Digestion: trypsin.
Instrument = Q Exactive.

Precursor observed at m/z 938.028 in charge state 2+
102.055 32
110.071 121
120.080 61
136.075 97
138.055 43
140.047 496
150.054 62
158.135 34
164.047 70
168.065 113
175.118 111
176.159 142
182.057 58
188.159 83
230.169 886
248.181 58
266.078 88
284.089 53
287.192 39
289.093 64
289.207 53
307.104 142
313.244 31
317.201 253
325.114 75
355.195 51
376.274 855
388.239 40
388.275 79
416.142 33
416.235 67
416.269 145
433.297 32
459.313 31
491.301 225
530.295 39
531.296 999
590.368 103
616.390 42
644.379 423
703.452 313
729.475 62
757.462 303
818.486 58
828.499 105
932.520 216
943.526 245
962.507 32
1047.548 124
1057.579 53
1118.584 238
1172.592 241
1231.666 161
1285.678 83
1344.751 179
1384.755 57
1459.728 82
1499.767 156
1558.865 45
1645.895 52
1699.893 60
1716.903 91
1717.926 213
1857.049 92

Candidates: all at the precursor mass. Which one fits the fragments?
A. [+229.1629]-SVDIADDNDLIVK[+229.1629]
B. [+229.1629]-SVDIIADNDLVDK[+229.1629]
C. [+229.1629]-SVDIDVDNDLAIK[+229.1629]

Best fit: B
Number of matched b and y ions: 9 for A, 21 for B and 9 for C.

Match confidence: 99%
Fragment ions: y1 376.274, y2 491.301, y3 590.368, y4 703.452, y5 818.486, y6 932.520, y7 1047.548, y8 1118.584, y9 1231.666, y10 1344.751, b1 317.201, b2 416.269, b3 531.296, b4 644.379, b5 757.462, b6 828.499, b7 943.526, b9 1172.592, b10 1285.678, b11 1384.755, b12 1499.767, a1 289.207, a2 388.275, internal ADND 416.142, tag ion 230.169